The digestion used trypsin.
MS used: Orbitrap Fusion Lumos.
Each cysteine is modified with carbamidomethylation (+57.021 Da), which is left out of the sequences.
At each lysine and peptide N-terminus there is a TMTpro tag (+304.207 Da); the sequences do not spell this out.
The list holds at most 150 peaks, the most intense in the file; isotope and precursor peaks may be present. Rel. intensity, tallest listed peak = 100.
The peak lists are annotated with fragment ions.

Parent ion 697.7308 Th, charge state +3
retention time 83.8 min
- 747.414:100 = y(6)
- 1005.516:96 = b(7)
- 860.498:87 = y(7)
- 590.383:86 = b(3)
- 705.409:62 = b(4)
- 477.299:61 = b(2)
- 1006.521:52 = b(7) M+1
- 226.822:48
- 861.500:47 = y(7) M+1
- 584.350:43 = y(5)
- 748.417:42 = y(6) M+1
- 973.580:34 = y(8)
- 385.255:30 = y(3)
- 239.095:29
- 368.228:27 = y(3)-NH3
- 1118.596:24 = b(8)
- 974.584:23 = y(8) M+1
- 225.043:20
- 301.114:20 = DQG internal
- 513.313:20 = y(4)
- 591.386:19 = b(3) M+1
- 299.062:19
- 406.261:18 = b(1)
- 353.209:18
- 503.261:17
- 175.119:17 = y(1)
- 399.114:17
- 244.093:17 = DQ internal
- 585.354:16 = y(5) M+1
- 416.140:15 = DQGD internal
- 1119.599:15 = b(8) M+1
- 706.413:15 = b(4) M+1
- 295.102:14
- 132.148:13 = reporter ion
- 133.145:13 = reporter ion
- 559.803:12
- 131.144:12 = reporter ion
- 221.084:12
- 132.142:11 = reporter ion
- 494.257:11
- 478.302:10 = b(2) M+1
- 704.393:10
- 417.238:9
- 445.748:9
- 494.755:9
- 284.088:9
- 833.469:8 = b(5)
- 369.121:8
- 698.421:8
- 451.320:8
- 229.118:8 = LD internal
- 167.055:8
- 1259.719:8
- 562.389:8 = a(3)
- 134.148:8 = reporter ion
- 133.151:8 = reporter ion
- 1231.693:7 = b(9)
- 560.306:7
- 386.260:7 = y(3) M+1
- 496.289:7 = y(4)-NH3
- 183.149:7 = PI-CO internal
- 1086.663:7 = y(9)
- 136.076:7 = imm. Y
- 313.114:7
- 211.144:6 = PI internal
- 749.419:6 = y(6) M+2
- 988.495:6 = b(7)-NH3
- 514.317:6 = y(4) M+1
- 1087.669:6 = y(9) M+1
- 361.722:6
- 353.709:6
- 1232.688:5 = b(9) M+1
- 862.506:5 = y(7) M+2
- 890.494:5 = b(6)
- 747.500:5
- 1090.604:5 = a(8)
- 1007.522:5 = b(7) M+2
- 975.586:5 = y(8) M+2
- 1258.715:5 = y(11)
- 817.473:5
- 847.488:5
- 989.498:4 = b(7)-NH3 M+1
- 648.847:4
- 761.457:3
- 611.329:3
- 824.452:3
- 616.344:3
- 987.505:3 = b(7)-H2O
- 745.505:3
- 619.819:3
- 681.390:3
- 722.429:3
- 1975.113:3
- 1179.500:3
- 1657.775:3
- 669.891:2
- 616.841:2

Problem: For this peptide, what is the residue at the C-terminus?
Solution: R = arginine.

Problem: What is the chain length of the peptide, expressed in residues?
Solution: 16 residues long.

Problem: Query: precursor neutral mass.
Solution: 2090.171 Da, found by subtracting 1.00728 from the m/z and multiplying the difference by 3.

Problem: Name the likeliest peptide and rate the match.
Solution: TALDQGDLLLYAQPIR [high, 99%]

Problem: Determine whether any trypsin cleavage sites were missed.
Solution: None present.

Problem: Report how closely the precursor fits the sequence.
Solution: A theoretical m/z of 697.7305 puts the error at +0.4 ppm.

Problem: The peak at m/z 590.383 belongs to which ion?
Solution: You are looking at b(3) at m/z 590.383, which corresponds to the first 3 residues (TAL), charge 1+.

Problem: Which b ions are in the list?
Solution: b1, b2, b3, b4, b5, b6, b7, b8 and b9.